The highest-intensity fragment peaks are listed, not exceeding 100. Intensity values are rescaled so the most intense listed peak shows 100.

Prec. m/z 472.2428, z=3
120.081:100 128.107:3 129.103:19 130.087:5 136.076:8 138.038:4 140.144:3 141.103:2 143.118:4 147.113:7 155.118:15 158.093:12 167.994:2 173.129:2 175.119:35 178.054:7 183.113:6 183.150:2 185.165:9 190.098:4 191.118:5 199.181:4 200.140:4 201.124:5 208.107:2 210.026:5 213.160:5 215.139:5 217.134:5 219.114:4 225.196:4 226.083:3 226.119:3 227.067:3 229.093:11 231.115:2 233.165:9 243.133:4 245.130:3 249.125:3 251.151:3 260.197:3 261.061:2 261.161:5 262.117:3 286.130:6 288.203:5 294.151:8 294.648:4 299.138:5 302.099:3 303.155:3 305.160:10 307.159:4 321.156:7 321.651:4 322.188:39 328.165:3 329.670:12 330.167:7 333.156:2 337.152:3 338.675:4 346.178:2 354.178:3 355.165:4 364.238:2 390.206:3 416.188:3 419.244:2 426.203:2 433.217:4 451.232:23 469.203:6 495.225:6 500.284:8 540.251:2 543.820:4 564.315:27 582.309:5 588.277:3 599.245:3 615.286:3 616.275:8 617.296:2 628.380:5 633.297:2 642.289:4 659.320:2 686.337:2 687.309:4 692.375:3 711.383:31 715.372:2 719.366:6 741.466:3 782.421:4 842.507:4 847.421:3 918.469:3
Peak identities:
y1 +R 175.119
y2 +F 322.188
y3 +E 451.232
y3²⁺ 226.119
y4 +L 564.315
y5 +F 711.383
y6 +A 782.421
b5 633.297
b7²⁺ +AF 426.203
y1-NH3 158.093
y2-NH3 305.160
y3-H2O 433.217
b2-H2O 226.083
b2-NH3 227.067
b3-H2O 354.178
b3-NH3 355.165
b4-NH3 469.203
b5-H2O 615.286
b5-NH3 616.275
b6-NH3 687.309
FA-CO internal 191.118
LE-CO internal 215.139
FA internal 219.114
FL-CO internal 233.165
LE internal 243.133
FL internal 261.161
NF internal 262.117
NFA internal 333.156
FLE internal 390.206
imm(F) 120.081
ID: QDKNFAFLEFR - 0.99
PTMs: none | Monoisotopic mass: 1413.7041 Da | Explained intensity: 53% | Bond coverage: 6 of 10 | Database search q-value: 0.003 | Organism: Homo sapiens | Measured neutral mass: 1413.707 Da | Specificity: one end was not made by the enzyme

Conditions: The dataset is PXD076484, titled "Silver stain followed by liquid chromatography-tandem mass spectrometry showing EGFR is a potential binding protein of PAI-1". Organism of origin: Homo sapiens. Conditions of this sample: strain: Panc-1; material: pancreatic ductal adenocarcinoma cells; treatment: pull-down with bait Flag-PAI-1; extract: anti-Flag immunoprecipitate. Peptides were produced with trypsin as the protease. Run on Q Exactive Plus, fragmented with HCD.